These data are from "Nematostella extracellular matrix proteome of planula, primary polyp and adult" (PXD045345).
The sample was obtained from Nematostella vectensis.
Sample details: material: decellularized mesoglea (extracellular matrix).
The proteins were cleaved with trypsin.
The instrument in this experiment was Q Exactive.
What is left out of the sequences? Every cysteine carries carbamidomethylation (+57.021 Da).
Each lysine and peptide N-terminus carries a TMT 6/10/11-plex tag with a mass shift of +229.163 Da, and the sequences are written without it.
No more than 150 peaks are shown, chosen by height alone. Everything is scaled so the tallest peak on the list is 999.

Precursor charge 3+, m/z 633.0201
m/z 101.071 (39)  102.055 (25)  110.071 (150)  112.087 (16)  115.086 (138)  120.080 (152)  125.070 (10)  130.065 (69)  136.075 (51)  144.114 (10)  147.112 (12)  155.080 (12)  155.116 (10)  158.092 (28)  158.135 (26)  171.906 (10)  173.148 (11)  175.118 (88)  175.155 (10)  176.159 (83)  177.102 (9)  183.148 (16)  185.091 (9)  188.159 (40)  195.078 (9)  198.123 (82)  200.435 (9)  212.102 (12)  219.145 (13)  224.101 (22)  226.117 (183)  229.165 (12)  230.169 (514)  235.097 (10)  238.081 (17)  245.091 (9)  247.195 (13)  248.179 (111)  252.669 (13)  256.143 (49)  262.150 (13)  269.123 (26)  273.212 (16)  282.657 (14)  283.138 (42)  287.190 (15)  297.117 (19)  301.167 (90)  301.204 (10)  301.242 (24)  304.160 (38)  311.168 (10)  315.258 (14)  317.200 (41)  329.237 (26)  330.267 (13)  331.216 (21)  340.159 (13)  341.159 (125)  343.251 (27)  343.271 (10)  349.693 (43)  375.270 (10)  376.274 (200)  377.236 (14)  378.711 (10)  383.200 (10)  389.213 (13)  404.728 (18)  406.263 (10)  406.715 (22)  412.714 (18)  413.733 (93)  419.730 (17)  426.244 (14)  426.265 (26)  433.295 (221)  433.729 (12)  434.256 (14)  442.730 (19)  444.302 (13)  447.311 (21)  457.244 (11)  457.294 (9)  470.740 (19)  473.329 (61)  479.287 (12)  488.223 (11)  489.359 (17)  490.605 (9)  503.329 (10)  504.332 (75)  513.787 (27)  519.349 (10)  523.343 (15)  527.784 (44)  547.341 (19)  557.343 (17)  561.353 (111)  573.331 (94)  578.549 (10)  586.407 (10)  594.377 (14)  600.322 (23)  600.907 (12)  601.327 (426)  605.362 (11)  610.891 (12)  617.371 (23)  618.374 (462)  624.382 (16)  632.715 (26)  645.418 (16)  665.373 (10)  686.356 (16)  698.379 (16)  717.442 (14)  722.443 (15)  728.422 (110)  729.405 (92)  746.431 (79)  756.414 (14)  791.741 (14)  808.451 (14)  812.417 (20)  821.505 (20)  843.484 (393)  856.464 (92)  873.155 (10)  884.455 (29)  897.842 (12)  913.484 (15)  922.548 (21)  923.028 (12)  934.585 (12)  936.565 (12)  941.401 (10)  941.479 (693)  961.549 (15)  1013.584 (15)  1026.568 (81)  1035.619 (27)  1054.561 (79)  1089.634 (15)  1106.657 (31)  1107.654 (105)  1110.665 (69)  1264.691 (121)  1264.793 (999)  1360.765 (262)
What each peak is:
- 101.07: imm. Q
- 110.07: imm. H
- 120.08: imm. F
- 198.12: int PQ-CO
- 226.12: int PQ
- 230.17: tag ion
- 252.67: y3(2+)
- 283.14: int PQG
- 301.17: b3(2+)
- 317.20: b1
- 340.16: int PQGG
- 341.16: int PWG
- 349.69: b4(2+)
- 376.27: y1
- 413.73: y7-NH3(2+)
- 426.27: a2
- 433.30: y2
- 433.73: b5-H2O(2+)
- 442.73: b5(2+)
- 488.22: int FPWG
- 504.33: y3
- 527.78: b7(2+)
- 561.35: y4
- 573.33: a3
- 601.33: b3
- 618.37: y5
- 698.38: b4
- 729.41: y6-NH3
- 746.43: y6
- 843.48: y7
- 856.46: a5
- 884.46: b5
- 913.48: a6
- 941.48: b6
- 1013.58: y9
- 1026.57: a7
- 1054.56: b7
ID: SHFPWGLPQGGAGK
How sure: secure, 99%
Elemental formula: C83[13C]8H135N21[15N]2O21
Calculated mass: 1896.0412 Da
Mass error: -1.4 ppm
Intensity explained: 56%
Observed mass: 1896.038 Da